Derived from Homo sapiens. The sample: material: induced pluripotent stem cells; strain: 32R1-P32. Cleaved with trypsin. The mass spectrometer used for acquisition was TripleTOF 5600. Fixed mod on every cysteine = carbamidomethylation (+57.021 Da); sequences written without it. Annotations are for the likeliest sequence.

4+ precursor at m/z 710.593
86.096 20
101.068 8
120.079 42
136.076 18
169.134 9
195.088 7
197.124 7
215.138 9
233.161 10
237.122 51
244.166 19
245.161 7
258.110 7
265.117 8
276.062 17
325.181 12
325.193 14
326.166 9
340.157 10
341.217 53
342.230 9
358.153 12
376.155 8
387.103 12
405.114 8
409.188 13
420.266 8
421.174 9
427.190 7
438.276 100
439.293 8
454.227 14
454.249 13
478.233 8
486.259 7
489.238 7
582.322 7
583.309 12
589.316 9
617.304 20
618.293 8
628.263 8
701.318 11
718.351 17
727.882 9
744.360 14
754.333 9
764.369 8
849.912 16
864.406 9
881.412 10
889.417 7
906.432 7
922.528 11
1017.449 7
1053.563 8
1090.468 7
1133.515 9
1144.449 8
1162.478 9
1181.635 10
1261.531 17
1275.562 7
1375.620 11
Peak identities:
- 244.166: y2+
- 341.217: y3+
- 438.276: y4+
- 922.528: y8+
- 1053.563: y9+
- 1181.635: y10+
- 727.882: y12++
- 849.912: y14++
- 906.432: y15++
- 265.117: b2+
- 718.351: b6+
- 881.412: b7+
- 420.266: y4-H2O+
- 582.322: y10-H2O++
- 701.318: b6-NH3+
- 237.122: a2+
- 258.110: internal QE
- 325.193: internal PVQ
- 387.103: internal EDC-H2O
- 405.114: internal EDC
- 421.174: internal QEY
- 764.369: internal PVQEYF
- 86.096: imm L/I
- 120.079: imm F
- 136.076: imm Y
Ranking:
1. TYPVQEYFLEDCIQMTHFVPPPK, secure, 99%
Cleavages seen: 12 of 22; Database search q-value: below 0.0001; Protein match: ATP-dependent RNA helicase A (DHX9, Q08211); Species: Homo sapiens; Order not fixed by the main ion series: T1-Y2, P3-E6, E10-D11, C12-I13, T16-V19, P22-K23